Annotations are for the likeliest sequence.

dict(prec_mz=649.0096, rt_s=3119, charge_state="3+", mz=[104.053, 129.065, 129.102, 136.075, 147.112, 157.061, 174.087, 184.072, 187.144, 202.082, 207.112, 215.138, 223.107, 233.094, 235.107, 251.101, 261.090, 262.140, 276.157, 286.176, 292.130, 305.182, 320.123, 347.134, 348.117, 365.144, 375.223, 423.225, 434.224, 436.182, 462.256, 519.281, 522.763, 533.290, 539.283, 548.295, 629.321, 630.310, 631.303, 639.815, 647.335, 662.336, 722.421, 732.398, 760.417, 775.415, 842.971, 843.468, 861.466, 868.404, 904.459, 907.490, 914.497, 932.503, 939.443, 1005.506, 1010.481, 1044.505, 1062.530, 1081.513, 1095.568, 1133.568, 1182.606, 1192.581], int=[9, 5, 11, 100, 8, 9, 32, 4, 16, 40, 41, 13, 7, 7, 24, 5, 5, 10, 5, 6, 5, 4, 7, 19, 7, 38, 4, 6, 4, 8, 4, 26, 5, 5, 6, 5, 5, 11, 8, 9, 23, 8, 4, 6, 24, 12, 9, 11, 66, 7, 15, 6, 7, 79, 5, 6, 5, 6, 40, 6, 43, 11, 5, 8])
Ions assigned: y6 (732.398) | y14²⁺ (842.971) | y15²⁺ (907.490) | b2 (261.090) | a2 (233.094) | a3 (347.134) | M immonium (104.053) | y14²⁺+i (843.468)
First choice: MENQELIKQVTEKAQR 60%
Measured neutral mass: 1944.007 Da
Probable second peptide in the scan: YAGTELEVEGTK (2+), giving y1 (147.112) | b2 (235.107) | b3 (292.130) | y3 (305.182) | y4 (434.224) | y5 (533.290) | y6 (662.336) | y7 (775.415) | y8 (904.459) | y9 (1005.506) | y10 (1062.530) | y11 (1133.568)

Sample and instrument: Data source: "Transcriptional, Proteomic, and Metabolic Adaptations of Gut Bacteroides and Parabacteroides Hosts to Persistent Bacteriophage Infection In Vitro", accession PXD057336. The protein sample was treated with trypsin for digestion. Instrument: Orbitrap Exploris 480, HCD.